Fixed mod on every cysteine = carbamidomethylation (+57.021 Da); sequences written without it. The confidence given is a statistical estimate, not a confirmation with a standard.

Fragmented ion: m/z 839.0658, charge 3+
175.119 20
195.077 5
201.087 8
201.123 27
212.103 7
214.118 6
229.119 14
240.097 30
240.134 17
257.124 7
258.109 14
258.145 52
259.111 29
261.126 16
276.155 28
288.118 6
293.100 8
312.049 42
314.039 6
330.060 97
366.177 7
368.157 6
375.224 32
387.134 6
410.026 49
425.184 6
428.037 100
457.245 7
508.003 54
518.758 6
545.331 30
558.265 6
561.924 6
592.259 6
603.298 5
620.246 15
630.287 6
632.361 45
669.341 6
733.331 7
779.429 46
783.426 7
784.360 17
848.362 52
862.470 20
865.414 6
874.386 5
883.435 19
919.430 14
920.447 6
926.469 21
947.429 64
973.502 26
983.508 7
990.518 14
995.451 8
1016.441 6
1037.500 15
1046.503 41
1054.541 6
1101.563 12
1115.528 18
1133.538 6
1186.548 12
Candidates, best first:
- AM[+15.9949]TYHLDVVSAEQQM[+15.9949]FSGLVEK (confident)
PTMs: oxidation on M2 and oxidation on M15
Elemental formula: C109H171N27O37S2
Error: -0.6 ppm
Bonds covered: 12 of 21
Organism: Klebsiella pneumoniae
Observed mass: 2514.176 Da
Order not shown by the fragments: A1-H5, A11-Q14, G18-L19, E21-K22
Fragment annotation: 201.09 internal-AE | 201.12 internal-LD-CO | 229.12 internal-LD | 240.10 internal-EQ-H2O | 257.12 internal-QQ | 258.11 internal-EQ | 258.15 y2-H2O | 276.16 y2 | 288.12 internal-SAE | 366.18 internal-HLD | 375.22 y3 | 518.76 y9-H2O(2+) | 545.33 y5 | 558.27 b10-H2O(2+) | 592.26 a5 | 620.25 b5 | 632.36 y6 | 733.33 b6 | 779.43 y7 | 784.36 b7-CH4SO | 848.36 b7 | 862.47 y8-CH4SO | 883.44 b8-CH4SO | 919.43 a8 | 926.47 y8 | 947.43 b8 | 1037.50 y9-NH3 | 1046.50 b9 | 1115.53 b10-H2O | 1133.54 b10 | 1186.55 b11-H2O

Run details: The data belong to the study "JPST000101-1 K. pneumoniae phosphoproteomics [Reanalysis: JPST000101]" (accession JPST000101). Biological source: Klebsiella pneumoniae. Experimental condition: extract: phosphopeptide enrichment. Peptides were produced with trypsin as the protease. Which instrument? TripleTOF 5600.